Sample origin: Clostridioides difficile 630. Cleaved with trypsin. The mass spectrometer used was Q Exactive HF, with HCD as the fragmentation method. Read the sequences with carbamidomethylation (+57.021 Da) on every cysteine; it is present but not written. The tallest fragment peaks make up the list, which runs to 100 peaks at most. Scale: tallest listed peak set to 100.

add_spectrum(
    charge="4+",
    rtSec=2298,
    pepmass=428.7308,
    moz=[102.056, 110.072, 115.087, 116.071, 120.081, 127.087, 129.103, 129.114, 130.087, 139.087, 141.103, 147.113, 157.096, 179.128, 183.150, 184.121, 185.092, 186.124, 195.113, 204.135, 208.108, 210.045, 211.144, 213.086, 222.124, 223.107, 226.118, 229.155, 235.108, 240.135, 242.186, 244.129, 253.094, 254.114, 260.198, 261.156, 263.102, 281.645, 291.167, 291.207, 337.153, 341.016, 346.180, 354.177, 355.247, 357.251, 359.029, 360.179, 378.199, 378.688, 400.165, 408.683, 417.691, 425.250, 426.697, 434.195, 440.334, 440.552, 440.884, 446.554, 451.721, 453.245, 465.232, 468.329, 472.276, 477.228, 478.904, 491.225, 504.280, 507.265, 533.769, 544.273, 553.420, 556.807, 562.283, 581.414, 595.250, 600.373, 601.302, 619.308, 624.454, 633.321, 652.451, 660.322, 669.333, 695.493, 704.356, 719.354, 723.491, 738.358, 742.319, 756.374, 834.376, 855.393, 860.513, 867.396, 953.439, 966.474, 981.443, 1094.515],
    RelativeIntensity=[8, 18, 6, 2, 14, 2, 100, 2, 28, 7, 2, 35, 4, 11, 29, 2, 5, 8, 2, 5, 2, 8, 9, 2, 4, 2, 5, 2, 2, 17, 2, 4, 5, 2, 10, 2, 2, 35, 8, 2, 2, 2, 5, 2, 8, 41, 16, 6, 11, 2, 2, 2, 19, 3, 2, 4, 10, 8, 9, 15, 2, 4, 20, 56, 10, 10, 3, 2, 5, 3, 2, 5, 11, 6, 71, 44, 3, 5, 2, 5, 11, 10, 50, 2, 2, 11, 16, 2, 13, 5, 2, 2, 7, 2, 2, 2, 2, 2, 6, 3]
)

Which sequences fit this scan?
#1 EKNVEHDFLKDPIK, probability 99%

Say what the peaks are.
102.056 is a_1 | 110.072 is Imm-H | 120.081 is Imm-F | 129.103 is y_1-H2O | 130.087 is y_1-NH3 | 147.113 is y_1 | 179.128 is y_3++ | 240.135 is b_2-H2O | 242.186 is y_2-H2O | 260.198 is y_2 | 354.177 is b_3-H2O | 357.251 is y_3 | 360.179 is b_6-H2O++ | 400.165 is int(HDF) | 417.691 is b_7-H2O++ | 426.697 is b_7++ | 453.245 is b_4-H2O | 472.276 is y_4 | 491.225 is b_8-H2O++ | 504.280 is int(DFLK) | 556.807 is y_9++ | 600.373 is y_5 | 669.333 is b_11-H2O++ | 719.354 is b_6-H2O | 834.376 is b_7-H2O | 981.443 is b_8-H2O
Probable co-eluting peptide: RVVLIAAPSSSGK, 3+, precursor 428.93. Ions: 204.135 is y_2 | 291.167 is y_3 | 355.247 is b_3 | 378.199 is y_4 | 465.232 is y_5 | 468.329 is b_4 | 562.283 is y_6 | 581.414 is b_5 | 633.321 is y_7 | 652.451 is b_6 | 704.356 is y_8 | 723.491 is b_7